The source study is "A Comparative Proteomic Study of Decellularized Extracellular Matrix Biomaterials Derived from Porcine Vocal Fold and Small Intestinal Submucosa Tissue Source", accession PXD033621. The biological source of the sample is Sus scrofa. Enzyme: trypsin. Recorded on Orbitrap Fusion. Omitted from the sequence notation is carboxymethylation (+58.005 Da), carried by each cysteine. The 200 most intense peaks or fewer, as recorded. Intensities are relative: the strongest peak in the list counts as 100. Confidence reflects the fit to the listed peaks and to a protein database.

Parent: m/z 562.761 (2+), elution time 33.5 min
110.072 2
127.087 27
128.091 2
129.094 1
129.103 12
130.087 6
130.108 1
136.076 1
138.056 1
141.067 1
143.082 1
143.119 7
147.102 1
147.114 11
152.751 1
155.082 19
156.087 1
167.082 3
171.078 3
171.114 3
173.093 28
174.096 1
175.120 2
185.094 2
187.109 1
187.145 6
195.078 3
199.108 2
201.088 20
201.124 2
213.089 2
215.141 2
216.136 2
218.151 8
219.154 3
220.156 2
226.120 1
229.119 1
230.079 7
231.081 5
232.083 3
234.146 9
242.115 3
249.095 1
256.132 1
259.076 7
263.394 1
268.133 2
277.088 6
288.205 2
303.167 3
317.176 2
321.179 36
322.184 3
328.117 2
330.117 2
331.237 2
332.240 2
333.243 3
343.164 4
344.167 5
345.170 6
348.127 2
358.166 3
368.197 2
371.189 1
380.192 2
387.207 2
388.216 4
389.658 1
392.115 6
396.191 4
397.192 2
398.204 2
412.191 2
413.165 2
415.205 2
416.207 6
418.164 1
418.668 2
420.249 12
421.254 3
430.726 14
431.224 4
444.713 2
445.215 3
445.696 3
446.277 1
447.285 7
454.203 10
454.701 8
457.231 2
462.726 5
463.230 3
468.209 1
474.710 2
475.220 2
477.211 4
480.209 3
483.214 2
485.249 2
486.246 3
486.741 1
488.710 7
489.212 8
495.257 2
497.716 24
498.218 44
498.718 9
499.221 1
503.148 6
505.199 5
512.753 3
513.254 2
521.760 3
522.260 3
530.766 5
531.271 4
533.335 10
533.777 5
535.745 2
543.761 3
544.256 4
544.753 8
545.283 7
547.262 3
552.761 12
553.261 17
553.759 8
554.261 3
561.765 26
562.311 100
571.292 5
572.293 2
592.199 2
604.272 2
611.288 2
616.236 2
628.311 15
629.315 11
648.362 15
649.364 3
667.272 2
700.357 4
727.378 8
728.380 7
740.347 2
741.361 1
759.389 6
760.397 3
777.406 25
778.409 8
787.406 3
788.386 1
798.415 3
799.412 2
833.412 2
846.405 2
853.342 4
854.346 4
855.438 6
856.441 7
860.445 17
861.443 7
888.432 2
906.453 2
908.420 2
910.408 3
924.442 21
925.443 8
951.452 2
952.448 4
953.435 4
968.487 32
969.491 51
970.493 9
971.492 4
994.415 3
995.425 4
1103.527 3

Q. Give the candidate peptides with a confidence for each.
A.
#1 AEM[Oxidation]EDLVSSK: near certain, 99%

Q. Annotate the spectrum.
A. y1-H2O (129.103); y1-NH3 (130.087); y1-H2O 13C (130.108); y1 (147.114); a2 (173.093); a2 13C (174.096); b2 (201.088); y2-H2O (216.136); y2 (234.146); y3-H2O (303.167); y3 (321.179); y3 13C (322.184); b3-H2O (330.117); b3 (348.127); int EDL (358.166); int M[Oxidation]ED (392.115); y4 (420.249); y4 13C (421.254); y8-CH4SO²⁺ (430.726); y8-CH4SO²⁺ 13C (431.224); int EDLV (457.231); y8²⁺ (462.726); y8²⁺ 13C (463.230); int M[Oxidation]EDL (505.199); prec-CH4SO²⁺ (530.766); prec-CH4SO²⁺ 13C (531.271); y5 (533.335); b5 (592.199); y6 (648.362); y6 13C (649.364); b7-CH4SO (740.347); y7-H2O (759.389); y7-H2O 13C (760.397); y7 (777.406); y7 13C (778.409); y8-CH4SO (860.445); y8-CH4SO 13C (861.443); y8 (924.442); y8 13C (925.443)

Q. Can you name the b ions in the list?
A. b2, b3 and b5.

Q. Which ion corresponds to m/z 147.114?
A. Identity of m/z 147.114: y1 - the last residue (K), charge 1+.

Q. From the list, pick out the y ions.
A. y1, y2, y3, y4, y5, y6, y7 and y8.

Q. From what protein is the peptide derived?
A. Myosin-11 (A0A480XQF0), residues 1541 to 1550; it is shared, with other genes numbering 17.